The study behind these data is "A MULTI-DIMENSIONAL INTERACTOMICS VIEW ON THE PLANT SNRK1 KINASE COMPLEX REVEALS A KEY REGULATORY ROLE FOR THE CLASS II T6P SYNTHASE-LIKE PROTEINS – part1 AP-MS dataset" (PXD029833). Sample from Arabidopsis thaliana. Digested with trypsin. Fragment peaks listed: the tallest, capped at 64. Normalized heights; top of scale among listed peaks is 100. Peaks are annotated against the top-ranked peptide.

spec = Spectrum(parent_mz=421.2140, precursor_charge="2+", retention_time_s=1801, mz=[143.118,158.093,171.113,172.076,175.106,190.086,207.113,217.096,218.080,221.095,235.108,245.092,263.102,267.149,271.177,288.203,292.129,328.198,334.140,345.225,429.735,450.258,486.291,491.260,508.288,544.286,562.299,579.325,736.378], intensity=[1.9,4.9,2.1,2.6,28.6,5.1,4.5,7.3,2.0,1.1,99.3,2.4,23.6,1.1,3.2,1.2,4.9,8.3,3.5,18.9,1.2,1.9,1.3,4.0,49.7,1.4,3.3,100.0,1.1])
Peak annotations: 288.203 y2+ +LR; 345.225 y3+ +G; 508.288 y4+ +Y; 579.325 y5+ +A; 263.102 b2+ +DF; 334.140 b3+ +A; 158.093 y1-NH3+; 271.177 y2-NH3+; 328.198 y3-NH3+; 491.260 y4-NH3+; 562.299 y5-NH3+; 245.092 b2-H2O+; 235.108 a2+; 143.118 internal GL-CO; 171.113 internal GL; 292.129 internal AYG
Best hit: DFAYGLR
Confidence: 0.98
Chemical formula: C39H56N10O11
Theoretical neutral mass: 840.4130 Da
Bond coverage: 4 of 6
Precursor neutral mass: 840.413 Da
Order not shown by the fragments: D1-F2, L6-R7